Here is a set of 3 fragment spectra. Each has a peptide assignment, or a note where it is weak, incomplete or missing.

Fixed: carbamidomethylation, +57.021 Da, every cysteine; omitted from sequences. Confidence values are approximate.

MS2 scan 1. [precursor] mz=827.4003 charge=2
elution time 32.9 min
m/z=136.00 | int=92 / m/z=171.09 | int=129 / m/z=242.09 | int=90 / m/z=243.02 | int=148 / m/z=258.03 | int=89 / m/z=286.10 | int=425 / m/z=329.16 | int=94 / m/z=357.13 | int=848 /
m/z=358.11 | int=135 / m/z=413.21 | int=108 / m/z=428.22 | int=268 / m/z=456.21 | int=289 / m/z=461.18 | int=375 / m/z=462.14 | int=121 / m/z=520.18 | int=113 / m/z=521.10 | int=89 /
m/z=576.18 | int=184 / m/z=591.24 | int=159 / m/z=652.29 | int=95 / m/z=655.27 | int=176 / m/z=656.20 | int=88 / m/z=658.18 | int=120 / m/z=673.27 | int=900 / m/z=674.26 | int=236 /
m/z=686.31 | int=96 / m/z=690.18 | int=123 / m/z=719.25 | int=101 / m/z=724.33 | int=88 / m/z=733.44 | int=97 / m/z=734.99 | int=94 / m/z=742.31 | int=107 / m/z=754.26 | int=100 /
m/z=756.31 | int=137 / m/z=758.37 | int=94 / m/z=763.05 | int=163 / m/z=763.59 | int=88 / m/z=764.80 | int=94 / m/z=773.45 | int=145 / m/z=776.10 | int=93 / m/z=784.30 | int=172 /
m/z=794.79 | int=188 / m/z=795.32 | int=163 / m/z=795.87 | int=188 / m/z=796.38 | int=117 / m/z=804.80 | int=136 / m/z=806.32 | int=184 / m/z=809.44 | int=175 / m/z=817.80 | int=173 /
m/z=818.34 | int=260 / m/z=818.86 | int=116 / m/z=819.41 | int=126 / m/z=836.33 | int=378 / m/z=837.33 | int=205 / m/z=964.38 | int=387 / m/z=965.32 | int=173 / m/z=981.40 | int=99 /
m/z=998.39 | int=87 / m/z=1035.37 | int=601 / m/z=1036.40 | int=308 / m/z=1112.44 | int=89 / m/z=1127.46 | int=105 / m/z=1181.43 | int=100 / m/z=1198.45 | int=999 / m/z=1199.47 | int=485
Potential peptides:
1. AVDAVYAQYPN[Deamidated]GATGR [0.95]
Interpreted peaks: 1198.45 = y11; 673.27 = y7; 357.13 = b4; 1035.37 = y10; 1199.47 = y11+i; 286.10 = b3; 964.38 = y9; 836.33 = y8; 461.18 = y5; 1036.40 = y10+i; 456.21 = b5; 428.22 = a5; 674.26 = y7+i; 837.33 = y8+i; 576.18 = y6; 655.27 = y7-H2O; 965.32 = y9+i; 591.24 = a6; 358.11 = b4+i; 171.09 = b2; 690.18 = b7; 462.14 = y5+i; 742.31 = y14^2; 1181.43 = y11-NH3; 981.40 = b9; 329.16 = a4; 136.00 = imm Y; 258.03 = a3

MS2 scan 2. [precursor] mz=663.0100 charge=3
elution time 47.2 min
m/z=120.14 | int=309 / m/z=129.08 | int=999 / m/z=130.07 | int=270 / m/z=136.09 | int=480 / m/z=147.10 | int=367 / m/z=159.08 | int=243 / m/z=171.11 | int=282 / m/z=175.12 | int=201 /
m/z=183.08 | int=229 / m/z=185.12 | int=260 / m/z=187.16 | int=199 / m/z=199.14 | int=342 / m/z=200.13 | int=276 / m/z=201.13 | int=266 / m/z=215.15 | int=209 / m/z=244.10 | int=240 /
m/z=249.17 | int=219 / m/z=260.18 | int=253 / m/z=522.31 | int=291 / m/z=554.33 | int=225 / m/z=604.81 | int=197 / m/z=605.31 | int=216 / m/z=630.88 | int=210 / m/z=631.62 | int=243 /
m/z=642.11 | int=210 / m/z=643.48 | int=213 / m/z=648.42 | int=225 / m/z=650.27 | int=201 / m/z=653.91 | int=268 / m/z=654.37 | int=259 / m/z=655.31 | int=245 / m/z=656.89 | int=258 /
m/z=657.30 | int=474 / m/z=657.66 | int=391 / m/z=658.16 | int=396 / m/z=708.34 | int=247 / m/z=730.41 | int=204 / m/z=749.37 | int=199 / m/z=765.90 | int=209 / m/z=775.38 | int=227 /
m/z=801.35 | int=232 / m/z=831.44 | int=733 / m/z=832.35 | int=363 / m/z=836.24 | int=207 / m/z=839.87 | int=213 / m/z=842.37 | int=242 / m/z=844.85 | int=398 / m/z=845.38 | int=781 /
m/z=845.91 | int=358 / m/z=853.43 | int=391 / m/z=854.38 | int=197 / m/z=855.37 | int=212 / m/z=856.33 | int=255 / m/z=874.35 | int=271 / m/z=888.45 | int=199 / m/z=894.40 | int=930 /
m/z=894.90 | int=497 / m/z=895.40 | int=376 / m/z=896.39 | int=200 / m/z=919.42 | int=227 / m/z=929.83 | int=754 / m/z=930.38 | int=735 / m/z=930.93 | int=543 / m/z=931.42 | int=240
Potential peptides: no peptide assigned

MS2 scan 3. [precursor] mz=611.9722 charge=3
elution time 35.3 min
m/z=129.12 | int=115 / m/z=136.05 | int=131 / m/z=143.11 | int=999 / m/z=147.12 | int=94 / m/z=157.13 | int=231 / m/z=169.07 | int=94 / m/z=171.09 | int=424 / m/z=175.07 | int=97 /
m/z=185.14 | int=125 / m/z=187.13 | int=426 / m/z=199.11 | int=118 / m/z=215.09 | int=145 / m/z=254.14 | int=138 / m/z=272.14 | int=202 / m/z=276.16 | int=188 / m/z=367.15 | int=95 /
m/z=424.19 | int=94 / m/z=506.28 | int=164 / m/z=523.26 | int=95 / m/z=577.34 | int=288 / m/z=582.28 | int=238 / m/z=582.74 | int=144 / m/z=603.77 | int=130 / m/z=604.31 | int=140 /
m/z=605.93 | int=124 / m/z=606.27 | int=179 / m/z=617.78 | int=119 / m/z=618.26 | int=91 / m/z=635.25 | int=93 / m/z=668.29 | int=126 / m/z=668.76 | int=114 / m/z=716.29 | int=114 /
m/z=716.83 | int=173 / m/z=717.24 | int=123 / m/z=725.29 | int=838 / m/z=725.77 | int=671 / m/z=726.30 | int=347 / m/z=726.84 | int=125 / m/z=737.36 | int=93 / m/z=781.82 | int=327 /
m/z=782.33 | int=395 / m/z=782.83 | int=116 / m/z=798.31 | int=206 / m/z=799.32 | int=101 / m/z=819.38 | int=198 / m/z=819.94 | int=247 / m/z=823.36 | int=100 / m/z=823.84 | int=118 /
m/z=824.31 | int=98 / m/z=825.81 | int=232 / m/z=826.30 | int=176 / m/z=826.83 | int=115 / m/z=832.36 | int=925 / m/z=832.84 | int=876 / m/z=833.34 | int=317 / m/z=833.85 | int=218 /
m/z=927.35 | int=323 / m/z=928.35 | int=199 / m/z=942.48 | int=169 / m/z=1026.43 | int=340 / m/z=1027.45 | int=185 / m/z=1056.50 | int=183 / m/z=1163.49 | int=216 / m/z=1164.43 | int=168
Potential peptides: not identified

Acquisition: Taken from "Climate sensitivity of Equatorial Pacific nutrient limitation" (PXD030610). Experimental condition: organism: marine plankton community; material: filtered near-surface seawater particles. The digesting enzyme was trypsin. Fragmentation by HCD; spectra measured on Orbitrap Fusion. Expect fragment mass errors of up to 0.5 m/z.